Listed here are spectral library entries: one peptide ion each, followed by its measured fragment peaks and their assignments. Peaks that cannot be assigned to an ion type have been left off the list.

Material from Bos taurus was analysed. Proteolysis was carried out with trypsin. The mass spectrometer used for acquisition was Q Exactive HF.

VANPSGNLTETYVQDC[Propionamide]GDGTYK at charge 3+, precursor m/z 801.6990
171.114	31	b2
228.134	24	int(NL)
265.117	22	int(TY)
285.155	41	b3
468.246	40	y4
583.271	27	y5
753.387	44	b8
814.340	86	y7
929.370	93	y8
1040.399	70	y9-NH3
1057.436	100	y9
1066.518	33	b11-H2O
1156.492	79	y10
Reliability: confident, 99%

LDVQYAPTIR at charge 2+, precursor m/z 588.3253
84.045	21	imm(Q-NH3)
86.097	100	imm(L/I)
101.071	18	imm(Q)
136.076	17	imm(Y)
175.119	22	y1
201.123	26	a2
211.106	10	b2-H2O
228.134	23	int(VQ)
229.118	24	b2
288.204	12	y2
328.193	10	b3
486.304	21	y4
557.342	38	y5
720.401	73	y6
848.459	21	y7
Reliability: confident, 99%

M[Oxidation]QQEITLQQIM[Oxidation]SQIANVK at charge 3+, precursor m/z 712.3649
147.113	33	y1
360.224	56	y3
431.258	55	y4
533.201	31	b4
646.285	63	b5
729.324	84	b6-H2O
730.312	31	b6-NH3
747.339	51	b6
759.434	61	y7
906.467	100	y8
1019.548	33	y9
Reliability: confident, 99%